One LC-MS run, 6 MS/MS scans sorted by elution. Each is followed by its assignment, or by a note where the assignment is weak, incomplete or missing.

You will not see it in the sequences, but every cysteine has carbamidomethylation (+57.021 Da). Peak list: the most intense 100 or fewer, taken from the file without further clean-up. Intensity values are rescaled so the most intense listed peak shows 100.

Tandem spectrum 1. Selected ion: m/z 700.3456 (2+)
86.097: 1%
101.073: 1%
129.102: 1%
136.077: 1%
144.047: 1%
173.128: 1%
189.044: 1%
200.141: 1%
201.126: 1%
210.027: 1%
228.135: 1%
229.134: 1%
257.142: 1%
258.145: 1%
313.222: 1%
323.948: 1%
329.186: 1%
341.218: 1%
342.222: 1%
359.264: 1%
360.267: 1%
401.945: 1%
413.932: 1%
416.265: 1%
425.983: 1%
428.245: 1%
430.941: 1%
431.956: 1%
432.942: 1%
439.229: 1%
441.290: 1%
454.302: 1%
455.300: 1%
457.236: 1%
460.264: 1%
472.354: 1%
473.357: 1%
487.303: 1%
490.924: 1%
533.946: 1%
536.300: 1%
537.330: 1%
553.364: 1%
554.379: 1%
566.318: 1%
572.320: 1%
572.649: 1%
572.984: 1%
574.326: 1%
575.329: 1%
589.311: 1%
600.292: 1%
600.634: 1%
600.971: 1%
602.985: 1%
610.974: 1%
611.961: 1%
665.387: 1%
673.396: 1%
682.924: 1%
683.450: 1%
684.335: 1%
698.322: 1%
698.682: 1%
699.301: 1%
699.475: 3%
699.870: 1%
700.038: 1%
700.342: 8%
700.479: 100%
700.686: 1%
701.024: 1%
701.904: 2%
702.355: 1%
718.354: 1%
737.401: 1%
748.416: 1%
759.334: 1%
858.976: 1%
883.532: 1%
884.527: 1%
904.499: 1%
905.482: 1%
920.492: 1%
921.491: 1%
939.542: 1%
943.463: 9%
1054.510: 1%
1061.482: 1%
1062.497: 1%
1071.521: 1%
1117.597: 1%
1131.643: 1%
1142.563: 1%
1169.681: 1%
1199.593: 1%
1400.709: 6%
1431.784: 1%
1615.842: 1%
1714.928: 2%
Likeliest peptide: SLGAQPQEEWVR (prob. 0.45); else SIGAQPQEEWVR (prob. 0.45)
Measured neutral mass: 1398.677 Da
Ion assignments for the first candidate: 943.463: y7; 1199.593: y10; 1071.521: y8; 600.292: y10++; 86.097: L/I immonium; 457.236: b5; 1054.510: y8-NH3; 201.126: b2; 329.186: b4; 101.073: Q immonium; 439.229: b5-H2O; 718.354: y5; 173.128: a2; 1142.563: y9; 460.264: y3; 589.311: y4

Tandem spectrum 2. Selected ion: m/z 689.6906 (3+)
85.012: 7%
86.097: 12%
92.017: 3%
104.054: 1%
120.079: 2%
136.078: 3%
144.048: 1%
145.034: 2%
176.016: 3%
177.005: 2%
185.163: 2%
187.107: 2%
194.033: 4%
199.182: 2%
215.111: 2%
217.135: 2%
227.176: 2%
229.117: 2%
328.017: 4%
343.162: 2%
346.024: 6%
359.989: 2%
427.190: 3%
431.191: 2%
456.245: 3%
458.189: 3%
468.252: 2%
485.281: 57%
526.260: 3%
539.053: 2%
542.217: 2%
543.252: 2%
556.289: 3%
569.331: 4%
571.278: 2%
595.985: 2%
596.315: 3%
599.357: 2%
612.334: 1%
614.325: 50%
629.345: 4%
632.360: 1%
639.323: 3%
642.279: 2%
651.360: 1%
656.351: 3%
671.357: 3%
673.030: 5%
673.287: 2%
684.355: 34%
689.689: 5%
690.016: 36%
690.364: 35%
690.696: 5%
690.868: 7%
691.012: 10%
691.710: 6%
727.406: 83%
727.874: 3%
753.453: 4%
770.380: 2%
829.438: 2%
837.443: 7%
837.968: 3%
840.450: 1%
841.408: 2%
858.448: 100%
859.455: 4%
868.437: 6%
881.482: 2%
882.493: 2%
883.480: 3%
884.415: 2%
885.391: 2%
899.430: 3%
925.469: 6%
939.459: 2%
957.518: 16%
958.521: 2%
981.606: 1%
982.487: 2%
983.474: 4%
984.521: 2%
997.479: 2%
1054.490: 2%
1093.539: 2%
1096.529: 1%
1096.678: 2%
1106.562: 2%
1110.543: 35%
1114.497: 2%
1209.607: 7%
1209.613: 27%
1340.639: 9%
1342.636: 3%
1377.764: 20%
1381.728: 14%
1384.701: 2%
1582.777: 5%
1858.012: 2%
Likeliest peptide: ILGGDLDPSGGQVMLEPNVR (prob. 0.99)
Explained intensity: 62%; Measured neutral mass: 2066.050 Da; Residues whose order the peaks leave open: G3-D5, P8-S9, P17-R20
Ion assignments: 858.448: y7; 727.406: y6; 485.281: y4; 614.325: y5; 1110.543: b12; 684.355: b7; 1209.613: b13; 957.518: y8; 86.097: L/I immonium; 1340.639: b14; 925.469: b10; 868.437: b9; 1582.777: b16; 689.689: prec+++; 569.331: b6; 859.455: y7 13C; 456.245: b5; 526.260: internal PSGGQV; 596.315: y5-H2O; 427.190: internal PSGGQ; 982.487: b11; 229.117: internal DL; 468.252: y4-NH3; 958.521: y8 13C; 199.182: a2; 227.176: b2; 343.162: internal LGGD; 841.408: y7-NH3; 104.054: M immonium; 840.450: y7-H2O

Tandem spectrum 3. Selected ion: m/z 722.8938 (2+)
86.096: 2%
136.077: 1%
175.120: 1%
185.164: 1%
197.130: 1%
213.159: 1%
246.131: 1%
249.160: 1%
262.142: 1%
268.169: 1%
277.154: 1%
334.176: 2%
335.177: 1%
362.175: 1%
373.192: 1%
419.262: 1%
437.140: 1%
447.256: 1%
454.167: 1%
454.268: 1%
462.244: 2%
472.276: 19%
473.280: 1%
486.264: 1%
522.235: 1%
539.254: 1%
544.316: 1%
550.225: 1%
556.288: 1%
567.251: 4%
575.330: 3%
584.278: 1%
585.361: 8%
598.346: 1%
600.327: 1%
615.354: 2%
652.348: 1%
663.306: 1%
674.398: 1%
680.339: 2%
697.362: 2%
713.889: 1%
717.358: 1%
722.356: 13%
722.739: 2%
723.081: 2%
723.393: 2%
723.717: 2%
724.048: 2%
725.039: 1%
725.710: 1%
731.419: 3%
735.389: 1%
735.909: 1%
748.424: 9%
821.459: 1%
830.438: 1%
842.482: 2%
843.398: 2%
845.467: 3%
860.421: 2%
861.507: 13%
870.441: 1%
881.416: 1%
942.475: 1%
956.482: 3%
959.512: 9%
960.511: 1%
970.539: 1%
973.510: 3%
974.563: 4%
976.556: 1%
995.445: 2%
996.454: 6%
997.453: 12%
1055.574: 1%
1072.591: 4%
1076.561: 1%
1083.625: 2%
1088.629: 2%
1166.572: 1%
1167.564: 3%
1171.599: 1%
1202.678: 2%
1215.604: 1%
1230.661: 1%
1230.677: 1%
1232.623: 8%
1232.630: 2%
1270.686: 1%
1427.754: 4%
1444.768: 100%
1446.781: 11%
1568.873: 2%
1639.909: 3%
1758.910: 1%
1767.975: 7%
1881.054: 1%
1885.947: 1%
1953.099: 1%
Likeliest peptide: IVCLNNGVLGMVR (prob. 0.90)
Explained intensity: 44%; Measured neutral mass: 1443.773 Da; Residues whose order the peaks leave open: I1-V2, G10-M11
Ion assignments: 1444.768: prec; 959.512: y9; 1232.623: y11; 1072.591: y10; 731.419: y7; 845.467: y8; 575.330: y5; 86.096: L/I immonium; 462.244: y4; 373.192: b3; 185.164: a2; 942.475: y9-NH3; 1055.574: y10-NH3; 213.159: b2; 674.398: y6; 600.327: b5; 1215.604: y11-NH3; 870.441: b8; 960.511: y9 13C; 486.264: b4; 175.120: y1; 713.889: prec-H2O++; 1270.686: b12; 1171.599: b11
Further peaks fit a co-eluting peptide: GGQNNLLYLPLDK [z=2] - 262.142: y2; 472.276: y4; 584.278: b6; 585.361: y5; 697.362: b7; 748.424: y6; 860.421: b8; 861.507: y7; 973.510: b9; 1088.629: y9; 1202.678: y10

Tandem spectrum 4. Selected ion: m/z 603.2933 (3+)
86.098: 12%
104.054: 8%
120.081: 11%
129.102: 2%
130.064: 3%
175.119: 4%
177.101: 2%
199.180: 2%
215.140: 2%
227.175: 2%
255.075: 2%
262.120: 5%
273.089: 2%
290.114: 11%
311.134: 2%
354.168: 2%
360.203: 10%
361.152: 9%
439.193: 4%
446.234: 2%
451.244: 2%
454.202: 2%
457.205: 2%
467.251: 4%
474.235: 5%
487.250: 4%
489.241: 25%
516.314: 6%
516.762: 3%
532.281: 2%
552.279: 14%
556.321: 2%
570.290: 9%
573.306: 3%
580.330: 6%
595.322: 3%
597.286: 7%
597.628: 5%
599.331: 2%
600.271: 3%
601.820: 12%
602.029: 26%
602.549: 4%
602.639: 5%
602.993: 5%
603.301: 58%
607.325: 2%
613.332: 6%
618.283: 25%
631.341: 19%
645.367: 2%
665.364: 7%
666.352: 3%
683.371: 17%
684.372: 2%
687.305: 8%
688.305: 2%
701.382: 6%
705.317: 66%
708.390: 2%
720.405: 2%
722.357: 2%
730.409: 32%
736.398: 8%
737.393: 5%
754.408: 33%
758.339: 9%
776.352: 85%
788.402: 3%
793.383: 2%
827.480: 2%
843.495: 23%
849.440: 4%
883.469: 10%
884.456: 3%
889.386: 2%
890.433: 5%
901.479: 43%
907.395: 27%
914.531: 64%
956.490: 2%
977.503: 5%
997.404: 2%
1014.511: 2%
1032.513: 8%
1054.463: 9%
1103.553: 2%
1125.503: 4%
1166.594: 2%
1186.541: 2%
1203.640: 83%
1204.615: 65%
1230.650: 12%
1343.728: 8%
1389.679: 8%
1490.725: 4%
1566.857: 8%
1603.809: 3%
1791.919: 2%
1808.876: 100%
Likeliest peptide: EAQQLLAFMASEEGQR (prob. 0.99)
Explained intensity: 42%; Measured neutral mass: 1806.858 Da; Residues whose order the peaks leave open: E1-Q4, G14-Q15
Ion assignments: 776.352: y7; 705.317: y6; 901.479: b8; 754.408: b7; 907.395: y8; 618.283: y5; 489.241: y4; 683.371: b6; 552.279: b5-H2O; 86.098: L/I immonium; 120.081: F immonium; 883.469: b8-H2O; 360.203: y3; 570.290: b5; 1054.463: y9; 758.339: y7-H2O; 104.054: M immonium; 736.398: b7-H2O; 1032.513: b9; 687.305: y6-H2O; 665.364: b6-H2O; 597.286: prec-H2O+++; 439.193: b4-H2O; 1125.503: y10; 175.119: y1; 666.352: b6-NH3; 600.271: y5-H2O; 884.456: b8-NH3; 684.372: b6 13C; 311.134: b3-H2O; 227.175: internal LL; 454.202: y8++; 1103.553: b10; 688.305: y6-H2O 13C; 199.180: internal LL-CO; 457.205: b4; 889.386: y8-H2O; 1014.511: b9-H2O

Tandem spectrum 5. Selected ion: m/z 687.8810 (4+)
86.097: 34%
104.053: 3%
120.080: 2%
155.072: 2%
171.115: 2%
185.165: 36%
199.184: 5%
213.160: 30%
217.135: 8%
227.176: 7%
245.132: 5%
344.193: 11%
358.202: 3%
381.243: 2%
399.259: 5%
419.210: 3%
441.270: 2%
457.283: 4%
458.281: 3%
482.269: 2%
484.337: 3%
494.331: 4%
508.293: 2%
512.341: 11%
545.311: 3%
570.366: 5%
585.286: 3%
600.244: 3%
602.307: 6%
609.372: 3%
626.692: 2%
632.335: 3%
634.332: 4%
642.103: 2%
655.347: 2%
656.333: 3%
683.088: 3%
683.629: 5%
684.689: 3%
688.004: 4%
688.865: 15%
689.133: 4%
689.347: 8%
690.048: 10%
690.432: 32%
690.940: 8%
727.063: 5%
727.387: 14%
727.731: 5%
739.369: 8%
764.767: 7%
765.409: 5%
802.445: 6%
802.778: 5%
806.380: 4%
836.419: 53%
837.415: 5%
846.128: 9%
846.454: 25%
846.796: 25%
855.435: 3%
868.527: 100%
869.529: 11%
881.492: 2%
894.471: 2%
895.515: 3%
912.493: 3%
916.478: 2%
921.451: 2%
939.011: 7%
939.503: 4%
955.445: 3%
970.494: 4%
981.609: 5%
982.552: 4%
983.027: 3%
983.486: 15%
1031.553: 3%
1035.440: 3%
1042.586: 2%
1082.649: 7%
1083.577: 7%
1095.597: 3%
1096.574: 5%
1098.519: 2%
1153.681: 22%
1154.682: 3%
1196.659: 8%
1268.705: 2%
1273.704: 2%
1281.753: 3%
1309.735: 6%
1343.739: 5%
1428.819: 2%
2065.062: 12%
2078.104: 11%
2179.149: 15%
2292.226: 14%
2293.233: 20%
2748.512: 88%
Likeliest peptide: LVMLLTNSPSIRDVILFPHMRPQA (prob. 0.99)
Explained intensity: 43%; Protein match: Lysine--tRNA ligase (lysS, Q3KHF3); Protein's organism: Pseudomonas fluorescens; Measured neutral mass: 2747.495 Da; Residues whose order the peaks leave open: L1-V2, P9-I15, M20-A24
Ion assignments: 2748.512: prec; 836.419: y7; 185.165: a2; 86.097: L/I immonium; 213.160: b2; 2293.233: y20 13C; 2179.149: y19; 983.486: y8; 2292.226: y20; 2078.104: y18; 846.128: y22+++; 739.369: y6; 939.011: y16++; 802.445: y21+++; 602.307: y5; 1096.574: y9; 802.778: y21+++ 13C; 570.366: b5; 683.629: prec-NH3++++; 727.063: y19+++; 457.283: b4; 104.053: M immonium; 585.286: y5-NH3; 120.080: F immonium; 655.347: y17+++; 441.270: internal DVIL; 881.492: y15-H2O++

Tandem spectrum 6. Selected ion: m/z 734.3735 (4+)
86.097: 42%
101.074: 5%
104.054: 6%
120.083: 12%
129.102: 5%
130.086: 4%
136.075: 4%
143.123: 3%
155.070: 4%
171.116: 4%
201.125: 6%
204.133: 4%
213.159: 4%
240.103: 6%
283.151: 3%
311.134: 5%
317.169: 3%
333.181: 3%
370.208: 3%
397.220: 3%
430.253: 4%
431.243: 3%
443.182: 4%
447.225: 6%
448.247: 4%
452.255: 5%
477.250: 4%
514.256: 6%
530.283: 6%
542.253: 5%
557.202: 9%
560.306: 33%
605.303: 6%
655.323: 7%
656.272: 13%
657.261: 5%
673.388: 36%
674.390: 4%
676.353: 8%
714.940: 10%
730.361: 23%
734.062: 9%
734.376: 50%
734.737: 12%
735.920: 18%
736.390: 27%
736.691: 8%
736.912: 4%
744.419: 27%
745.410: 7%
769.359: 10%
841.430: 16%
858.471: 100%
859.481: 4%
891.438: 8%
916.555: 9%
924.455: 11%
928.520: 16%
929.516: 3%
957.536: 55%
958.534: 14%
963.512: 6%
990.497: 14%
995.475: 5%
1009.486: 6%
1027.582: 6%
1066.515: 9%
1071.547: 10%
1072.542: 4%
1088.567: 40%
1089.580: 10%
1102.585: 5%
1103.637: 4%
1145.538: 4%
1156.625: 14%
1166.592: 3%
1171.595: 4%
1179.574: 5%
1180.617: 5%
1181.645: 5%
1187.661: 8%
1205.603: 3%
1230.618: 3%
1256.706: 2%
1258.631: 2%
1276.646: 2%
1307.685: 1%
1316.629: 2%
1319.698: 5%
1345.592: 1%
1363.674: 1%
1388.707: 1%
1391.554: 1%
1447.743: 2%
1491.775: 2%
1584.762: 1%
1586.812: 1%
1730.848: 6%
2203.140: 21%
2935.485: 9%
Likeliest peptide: QQAMDVLAPHIEQASQVMVNALLNEGK (prob. 0.90)
Explained intensity: 56%; Protein match: Phosphoheptose isomerase (gmhA, Q3K731); Protein's organism: Pseudomonas fluorescens; Measured neutral mass: 2933.465 Da; Residues whose order the peaks leave open: Q1-I11, E12-Q16, G26-K27
Ion assignments: 858.471: y8; 957.536: y9; 734.376: prec++++; 86.097: L/I immonium; 1088.567: y10; 673.388: y6; 560.306: y5; 744.419: y7; 841.430: y8-NH3; 958.534: y9 13C; 656.272: b6-NH3; 1071.547: y10-NH3; 1089.580: y10 13C; 769.359: b7-NH3; 557.202: b5-NH3; 1187.661: y11; 104.054: M immonium; 605.303: internal PHIEQ; 447.225: y4; 1730.848: y16; 311.134: b3-NH3; 1179.574: b22-NH3++; 129.102: y1-H2O; 1072.542: y10-NH3 13C; 859.481: y8 13C; 213.159: internal VL; 130.086: y1-NH3; 674.390: y6 13C; 204.133: y2; 333.181: y3; 1316.629: b12-NH3

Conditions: organism=Pseudomonas fluorescens. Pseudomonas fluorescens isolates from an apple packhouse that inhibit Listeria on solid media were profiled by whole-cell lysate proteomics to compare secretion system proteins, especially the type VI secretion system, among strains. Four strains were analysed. Recorded for this sample: material: cells; medium: BHI broth; time: 24 h growth; extract: whole-cell lysate, tryptic digest. Digestion: trypsin. These spectra were measured on TripleTOF 6600.